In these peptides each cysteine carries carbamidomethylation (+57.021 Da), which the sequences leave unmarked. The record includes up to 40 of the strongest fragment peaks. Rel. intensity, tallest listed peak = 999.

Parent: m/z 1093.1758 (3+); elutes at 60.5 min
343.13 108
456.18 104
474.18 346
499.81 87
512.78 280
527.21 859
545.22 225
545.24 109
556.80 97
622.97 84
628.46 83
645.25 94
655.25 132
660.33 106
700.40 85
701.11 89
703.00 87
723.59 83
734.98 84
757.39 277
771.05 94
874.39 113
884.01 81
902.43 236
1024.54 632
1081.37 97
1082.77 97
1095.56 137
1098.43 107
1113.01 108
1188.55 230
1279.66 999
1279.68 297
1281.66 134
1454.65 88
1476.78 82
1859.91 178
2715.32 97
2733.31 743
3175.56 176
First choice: (ac)-AGSDTAPFLSQADDPDDGPVPGTPGLPGSTGNPK
ID confidence: 0.90
Modifications: acetylation on the N-terminus | Formula: C140H213N37O54 | Error: -0.1 ppm | Intensity explained: 65% | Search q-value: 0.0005 | Source protein: Protein spinster homolog 1 (SPNS1, Q9H2V7) | Location: 2-35 | Neutral mass: 3276.506 Da
Peak labels:
ion	m/z
b5-H2O+	456.18
b5+	474.18
y11++	512.78
b6-H2O+	527.21
b6+	545.22
y7+	660.33
y8+	757.39
b9+	902.43
y11+	1024.54
b12+	1188.55
y14+	1279.66
y20+	1859.91
y28-H2O+	2715.32
y28+	2733.31

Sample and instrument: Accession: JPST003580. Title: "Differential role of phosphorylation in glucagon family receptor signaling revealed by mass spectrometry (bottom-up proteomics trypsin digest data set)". Species sampled: Homo sapiens. Sample details: strain: FreeStyle 293-F; material: cells; treatment: glucagon (1-29); dose: 1 µM; time: 10 min. Proteolysis: trypsin.